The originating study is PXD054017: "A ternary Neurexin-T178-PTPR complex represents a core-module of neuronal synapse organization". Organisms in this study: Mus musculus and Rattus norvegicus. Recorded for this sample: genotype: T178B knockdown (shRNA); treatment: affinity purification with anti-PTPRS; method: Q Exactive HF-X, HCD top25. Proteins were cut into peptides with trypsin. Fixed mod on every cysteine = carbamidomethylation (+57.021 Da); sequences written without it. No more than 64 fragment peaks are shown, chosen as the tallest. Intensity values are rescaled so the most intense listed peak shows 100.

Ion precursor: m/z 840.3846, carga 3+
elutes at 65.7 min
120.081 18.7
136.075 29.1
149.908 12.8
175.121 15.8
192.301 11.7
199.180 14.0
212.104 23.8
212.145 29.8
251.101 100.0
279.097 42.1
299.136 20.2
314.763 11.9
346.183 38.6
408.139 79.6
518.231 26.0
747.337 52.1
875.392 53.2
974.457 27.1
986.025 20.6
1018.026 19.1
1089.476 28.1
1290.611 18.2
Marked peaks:
| m/z | ion |
|---|---|
| 175.12 | y1 +R |
| 346.18 | y3 +GN |
| 518.23 | y5 +GD |
| 747.34 | y7 +TQ |
| 875.39 | y8 +Q |
| 974.46 | y9 +V |
| 279.10 | b2 +DY |
| 408.14 | b3 +E |
| 251.10 | a2 |
| 212.10 | int(PN) |
| 299.14 | int(PNS) |
| 120.08 | imm F |
| 136.08 | imm Y |
Shortlist:
1. DYEITPNSYFSLDVQTQGDGNR: fairly confident, 90%
Intensity explained: 76%
Bonds covered: 8 of 21
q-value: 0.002
Measured neutral mass: 2518.132 Da